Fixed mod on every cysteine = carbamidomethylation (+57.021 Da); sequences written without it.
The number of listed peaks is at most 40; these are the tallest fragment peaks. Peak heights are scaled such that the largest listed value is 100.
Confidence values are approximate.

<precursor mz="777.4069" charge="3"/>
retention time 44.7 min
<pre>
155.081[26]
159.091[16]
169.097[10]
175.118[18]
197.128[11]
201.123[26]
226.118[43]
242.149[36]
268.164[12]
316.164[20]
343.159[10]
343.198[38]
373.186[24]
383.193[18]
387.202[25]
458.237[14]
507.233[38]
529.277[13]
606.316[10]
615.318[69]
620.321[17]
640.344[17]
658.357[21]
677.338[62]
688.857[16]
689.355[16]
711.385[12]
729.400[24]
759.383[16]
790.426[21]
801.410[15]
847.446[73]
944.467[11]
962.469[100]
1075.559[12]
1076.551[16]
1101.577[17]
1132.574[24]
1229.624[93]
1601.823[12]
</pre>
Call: AAVTPAFAPQFPGLNGLGIS(fo)M(ox)AR (very weak)
Observed mass: 2329.199 Da
Annotated peaks: {"155.081": "internal PG", "169.097": "internal PA", "175.118": "y1", "201.123": "internal VT", "226.118": "internal PQ", "242.149": "b3", "268.164": "internal PGL", "316.164": "internal PAF", "343.198": "b4", "373.186": "internal PQF", "387.202": "y7-H2O++", "529.277": "y10-H2O++", "606.316": "y12-H2O++", "615.318": "y12++", "640.344": "b7-H2O", "658.357": "b7", "688.857": "y13++", "689.355": "y13++ isotope", "711.385": "b8-H2O", "729.400": "b8", "801.410": "y15++", "944.467": "y9-H2O", "962.469": "y9", "1075.559": "y10", "1101.577": "b11", "1132.574": "y11", "1229.624": "y12", "1601.823": "y15"}

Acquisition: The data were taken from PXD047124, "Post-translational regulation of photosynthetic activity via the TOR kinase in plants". Material from Nicotiana benthamiana was analysed. Agroinfiltrated leaves; biotin-labelled proteins enriched on streptavidin beads, or GFP-fusions immunoprecipitated with anti-GFP nanobody beads; on-bead or S-trap trypsin digestion; C18 nanoLC, Q Exactive Plus positive mode, top-10 DDA. Sample conditions: material: leaf. Digestion: trypsin. The fragments were produced by HCD.